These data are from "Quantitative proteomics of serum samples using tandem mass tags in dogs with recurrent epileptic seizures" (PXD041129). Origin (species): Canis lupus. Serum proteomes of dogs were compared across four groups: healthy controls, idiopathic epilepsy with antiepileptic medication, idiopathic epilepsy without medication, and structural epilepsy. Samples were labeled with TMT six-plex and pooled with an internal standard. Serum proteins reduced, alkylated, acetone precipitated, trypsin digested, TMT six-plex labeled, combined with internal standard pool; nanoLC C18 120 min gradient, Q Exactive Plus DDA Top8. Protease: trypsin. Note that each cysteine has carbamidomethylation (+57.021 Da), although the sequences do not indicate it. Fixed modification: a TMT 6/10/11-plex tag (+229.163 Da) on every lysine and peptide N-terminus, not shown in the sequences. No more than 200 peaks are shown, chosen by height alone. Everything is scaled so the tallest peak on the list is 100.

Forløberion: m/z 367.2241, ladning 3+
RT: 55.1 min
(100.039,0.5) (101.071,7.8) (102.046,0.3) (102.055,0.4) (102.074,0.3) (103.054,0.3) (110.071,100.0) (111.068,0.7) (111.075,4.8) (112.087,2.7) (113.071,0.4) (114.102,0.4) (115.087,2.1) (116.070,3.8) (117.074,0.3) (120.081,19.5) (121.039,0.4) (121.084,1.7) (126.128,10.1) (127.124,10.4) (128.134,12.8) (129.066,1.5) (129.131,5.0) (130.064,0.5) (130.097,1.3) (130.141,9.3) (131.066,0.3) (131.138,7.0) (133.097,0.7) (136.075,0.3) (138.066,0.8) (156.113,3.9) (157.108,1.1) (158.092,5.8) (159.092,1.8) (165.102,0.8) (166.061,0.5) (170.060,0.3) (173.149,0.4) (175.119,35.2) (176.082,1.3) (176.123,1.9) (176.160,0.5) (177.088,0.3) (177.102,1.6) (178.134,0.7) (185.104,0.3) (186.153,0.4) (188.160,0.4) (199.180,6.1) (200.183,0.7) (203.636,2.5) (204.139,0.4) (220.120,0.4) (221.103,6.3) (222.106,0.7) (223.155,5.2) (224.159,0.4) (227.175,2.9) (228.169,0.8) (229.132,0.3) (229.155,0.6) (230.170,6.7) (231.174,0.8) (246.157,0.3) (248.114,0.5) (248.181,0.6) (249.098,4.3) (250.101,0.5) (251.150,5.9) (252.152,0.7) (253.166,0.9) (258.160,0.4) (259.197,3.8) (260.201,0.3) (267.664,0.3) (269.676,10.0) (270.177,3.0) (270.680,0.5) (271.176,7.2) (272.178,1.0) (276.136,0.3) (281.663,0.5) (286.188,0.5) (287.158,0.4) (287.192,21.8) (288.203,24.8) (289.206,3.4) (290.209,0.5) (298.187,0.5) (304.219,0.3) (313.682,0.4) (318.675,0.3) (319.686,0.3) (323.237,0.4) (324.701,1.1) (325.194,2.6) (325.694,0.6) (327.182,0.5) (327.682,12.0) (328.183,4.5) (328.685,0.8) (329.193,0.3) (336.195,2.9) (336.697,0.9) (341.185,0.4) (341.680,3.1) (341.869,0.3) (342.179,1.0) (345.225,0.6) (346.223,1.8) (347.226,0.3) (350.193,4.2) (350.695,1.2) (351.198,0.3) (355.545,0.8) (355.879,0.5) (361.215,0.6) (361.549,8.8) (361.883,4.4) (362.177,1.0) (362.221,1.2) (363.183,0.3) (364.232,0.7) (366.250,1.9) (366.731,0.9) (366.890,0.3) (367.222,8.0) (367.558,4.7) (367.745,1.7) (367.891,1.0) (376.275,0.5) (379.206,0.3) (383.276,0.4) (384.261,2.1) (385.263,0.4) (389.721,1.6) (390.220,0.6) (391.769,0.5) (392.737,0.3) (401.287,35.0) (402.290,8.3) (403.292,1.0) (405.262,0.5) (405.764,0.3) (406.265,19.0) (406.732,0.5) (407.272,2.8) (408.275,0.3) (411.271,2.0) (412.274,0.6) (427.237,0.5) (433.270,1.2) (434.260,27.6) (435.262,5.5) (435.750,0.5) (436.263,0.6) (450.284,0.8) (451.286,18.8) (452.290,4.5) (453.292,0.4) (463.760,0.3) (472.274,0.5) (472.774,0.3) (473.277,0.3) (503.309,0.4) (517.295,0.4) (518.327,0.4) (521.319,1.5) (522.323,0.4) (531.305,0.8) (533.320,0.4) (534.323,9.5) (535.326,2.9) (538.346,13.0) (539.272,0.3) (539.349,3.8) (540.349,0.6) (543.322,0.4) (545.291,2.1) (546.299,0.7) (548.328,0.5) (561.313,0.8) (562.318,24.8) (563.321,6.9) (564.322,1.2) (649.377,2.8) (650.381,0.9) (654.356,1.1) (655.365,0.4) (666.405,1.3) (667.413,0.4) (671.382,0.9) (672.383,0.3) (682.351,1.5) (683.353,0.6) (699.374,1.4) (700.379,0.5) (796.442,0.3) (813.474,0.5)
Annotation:
- 175.12: y1 +R
- 288.20: y2 +L
- 401.29: y3 +L
- 538.35: y4 +H
- 269.68: y4^2
- 666.41: y5 +Q
- 813.47: y6 +F
- 287.19: b1 +G
- 434.26: b2 +F
- 562.32: b3 +Q
- 699.37: b4 +H
- 350.19: b4^2
- 406.73: b5^2 +L
- 157.11: y1-H2O
- 158.09: y1-NH3
- 271.18: y2-NH3
- 383.28: y3-H2O
- 384.26: y3-NH3
- 521.32: y4-NH3
- 649.38: y5-NH3
- 325.19: y5-NH3^2
- 796.44: y6-NH3
- 545.29: b3-NH3
- 682.35: b4-NH3
- 341.19: b4-H2O^2
- 341.68: b4-NH3^2
- 259.20: a1
- 406.27: a2
- 534.32: a3
- 671.38: a4
- 361.55: p-NH3^3
- 367.22: p^3
- 199.18: internal LL-CO
- 223.16: internal HL-CO
- 227.18: internal LL
- 251.15: internal HL
- 276.14: internal FQ
- 364.23: internal HLL
- 379.21: internal QHL
- 101.07: imm. Q
- 110.07: imm. H
- 112.09: imm. R-NH3
- 120.08: imm. F
- 230.17: cleaved tag
- 126.13: reporter ion
- 127.12: reporter ion
- 128.13: reporter ion
- 129.13: reporter ion
- 130.14: reporter ion
- 131.14: reporter ion
- 102.07: imm. Q 13C
- 111.08: imm. H 13C
- 121.08: imm. F 13C
- 176.12: y1 13C
- 200.18: internal LL-CO 13C
- 224.16: internal HL-CO 13C
- 231.17: cleaved tag 13C
- 252.15: internal HL 13C
- 260.20: a1 13C
- 270.18: y4^2 13C
- 270.68: y4^2 13C2
- 272.18: y2-NH3 13C
- 289.21: y2 13C
- 290.21: y2 13C2
- 325.69: y5-NH3^2 13C
- 342.18: b4-NH3^2 13C
- 350.70: b4^2 13C
- 351.20: b4^2 13C2
- 361.88: p-NH3^3 13C
- 362.22: p-NH3^3 13C2
- 367.56: p^3 13C
- 367.89: p^3 13C2
- 385.26: y3-NH3 13C
- 402.29: y3 13C
- 403.29: y3 13C2
- 407.27: a2 13C
- 408.28: a2 13C2
- 435.26: b2 13C
- 436.26: b2 13C2
- 522.32: y4-NH3 13C
- 535.33: a3 13C
- 539.35: y4 13C
- 540.35: y4 13C2
- 546.30: b3-NH3 13C
- 563.32: b3 13C
- 564.32: b3 13C2
- 650.38: y5-NH3 13C
- 667.41: y5 13C
- 672.38: a4 13C
- 683.35: b4-NH3 13C
- 700.38: b4 13C
Interpretation: GFQHLLR (confident)
PTMs: only the fixed ones
Formula: C48[13C]4H83N14[15N]O11
Calculated monoisotopic mass: 1098.6501 Da
Precursor mass error: +0.3 ppm
From protein: Serpin family A member 3 (SERPINA3, A0A8P0NIS8)
Protein's organism: Canis lupus